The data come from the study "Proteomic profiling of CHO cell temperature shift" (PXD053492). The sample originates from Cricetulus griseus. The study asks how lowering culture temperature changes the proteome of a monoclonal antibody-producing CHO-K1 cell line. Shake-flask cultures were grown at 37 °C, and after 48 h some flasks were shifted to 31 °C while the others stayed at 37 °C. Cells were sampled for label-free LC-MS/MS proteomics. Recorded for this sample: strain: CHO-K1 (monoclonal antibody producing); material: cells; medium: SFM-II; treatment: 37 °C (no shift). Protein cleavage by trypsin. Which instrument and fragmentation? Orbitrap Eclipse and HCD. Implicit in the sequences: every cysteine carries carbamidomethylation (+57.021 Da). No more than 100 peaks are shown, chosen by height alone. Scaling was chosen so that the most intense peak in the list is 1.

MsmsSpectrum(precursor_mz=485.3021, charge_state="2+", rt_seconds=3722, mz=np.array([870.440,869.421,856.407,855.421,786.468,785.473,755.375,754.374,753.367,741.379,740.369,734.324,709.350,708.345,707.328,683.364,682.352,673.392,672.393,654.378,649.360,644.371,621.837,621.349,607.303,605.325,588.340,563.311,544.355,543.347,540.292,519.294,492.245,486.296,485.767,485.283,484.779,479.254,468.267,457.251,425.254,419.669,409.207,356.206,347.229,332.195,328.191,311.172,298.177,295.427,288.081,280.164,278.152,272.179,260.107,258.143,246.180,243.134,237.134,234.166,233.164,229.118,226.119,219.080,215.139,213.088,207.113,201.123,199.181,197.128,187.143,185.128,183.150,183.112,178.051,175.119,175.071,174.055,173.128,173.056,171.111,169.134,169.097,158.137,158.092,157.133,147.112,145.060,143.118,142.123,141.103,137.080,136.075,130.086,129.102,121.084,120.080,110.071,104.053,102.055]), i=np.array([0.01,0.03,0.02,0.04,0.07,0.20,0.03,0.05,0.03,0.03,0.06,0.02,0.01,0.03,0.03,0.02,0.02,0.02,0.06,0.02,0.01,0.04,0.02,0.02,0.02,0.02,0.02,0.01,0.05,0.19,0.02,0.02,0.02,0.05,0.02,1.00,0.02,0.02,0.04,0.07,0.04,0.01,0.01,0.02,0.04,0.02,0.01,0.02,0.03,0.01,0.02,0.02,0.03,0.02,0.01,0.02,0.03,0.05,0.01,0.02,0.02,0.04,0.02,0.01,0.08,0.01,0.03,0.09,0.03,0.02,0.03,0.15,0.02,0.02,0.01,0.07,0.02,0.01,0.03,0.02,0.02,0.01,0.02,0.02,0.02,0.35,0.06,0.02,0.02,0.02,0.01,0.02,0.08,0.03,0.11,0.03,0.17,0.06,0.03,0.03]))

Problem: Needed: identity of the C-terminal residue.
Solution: That is lysine (K).

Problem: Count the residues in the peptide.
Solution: A total of 9 residues.

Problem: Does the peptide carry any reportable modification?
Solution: No, there is none to report.

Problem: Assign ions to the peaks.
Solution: 147.11 (y1), 246.18 (y2), 347.23 (y3), 543.35 (y5), 272.18 (y5^2+), 672.39 (y6), 785.47 (y7), 185.13 (b2), 129.10 (y1-H2O), 130.09 (y1-NH3), 215.14 (y4-NH3^2+), 654.38 (y6-H2O), 157.13 (a2), 280.16 (internal PVT-H2O), 298.18 (internal PVT), 102.06 (imm(E)), 158.14 (a2 13C), 544.36 (y5 13C), 673.39 (y6 13C)

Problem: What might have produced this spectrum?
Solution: AILEPVTVK - 99%

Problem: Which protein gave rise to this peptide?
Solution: Proto-oncogene c-Rel isoform X1 (Rel, A0A9J7F0S0), residues 256 to 264; the same sequence is also encoded elsewhere (other genes: 3).

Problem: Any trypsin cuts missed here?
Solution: No missed sites.

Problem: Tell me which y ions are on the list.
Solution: y1, y2, y3, y5, y6 and y7.